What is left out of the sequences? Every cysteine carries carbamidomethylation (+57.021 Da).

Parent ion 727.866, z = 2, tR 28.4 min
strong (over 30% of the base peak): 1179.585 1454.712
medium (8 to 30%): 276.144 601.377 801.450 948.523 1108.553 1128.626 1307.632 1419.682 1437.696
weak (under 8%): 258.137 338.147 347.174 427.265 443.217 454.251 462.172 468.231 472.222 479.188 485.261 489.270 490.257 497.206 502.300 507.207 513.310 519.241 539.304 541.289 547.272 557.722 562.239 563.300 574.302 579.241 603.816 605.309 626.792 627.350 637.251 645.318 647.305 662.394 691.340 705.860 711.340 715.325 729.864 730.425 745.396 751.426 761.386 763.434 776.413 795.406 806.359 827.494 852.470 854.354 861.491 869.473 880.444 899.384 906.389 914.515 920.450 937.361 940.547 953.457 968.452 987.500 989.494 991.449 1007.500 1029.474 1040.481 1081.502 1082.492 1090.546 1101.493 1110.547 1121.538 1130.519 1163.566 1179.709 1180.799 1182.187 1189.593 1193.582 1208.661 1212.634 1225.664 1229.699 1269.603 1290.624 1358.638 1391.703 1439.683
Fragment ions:
| m/z | ion |
|---|---|
| 347.174 | b3 |
| 502.300 | y4 |
| 507.207 | b4 |
| 601.377 | y5 |
| 637.251 | b5-NH3 |
| 645.318 | y11-H2O++ |
| 730.425 | y6 |
| 801.450 | y7 |
| 854.354 | b7 |
| 948.523 | y8 |
| 1081.502 | b9 |
| 1090.546 | y9-H2O |
| 1108.553 | y9 |
| 1179.585 | y10 |
| 1290.624 | y11-NH3 |
| 1307.632 | y11 |
| 1454.712 | parent |
What it could be:
1. FQACFAEVQLNK	99%
Chemical formula: C65H99N17O19S
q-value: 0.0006
Order not fixed by the main ion series: L10-K12

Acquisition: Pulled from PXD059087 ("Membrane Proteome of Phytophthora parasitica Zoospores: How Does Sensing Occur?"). The sample was obtained from Phytophthora nicotianae. Sample details: material: zoospore flagella membrane fraction; time: zoospore stage; medium: V8 liquid medium, then 2% water agar for 7 days, zoospores released in water; extract: membrane-enriched (Mem-PER), SDS-PAGE gel band in-gel tryptic digest. Protein digestion was performed with trypsin. Data were collected on timsTOF Pro.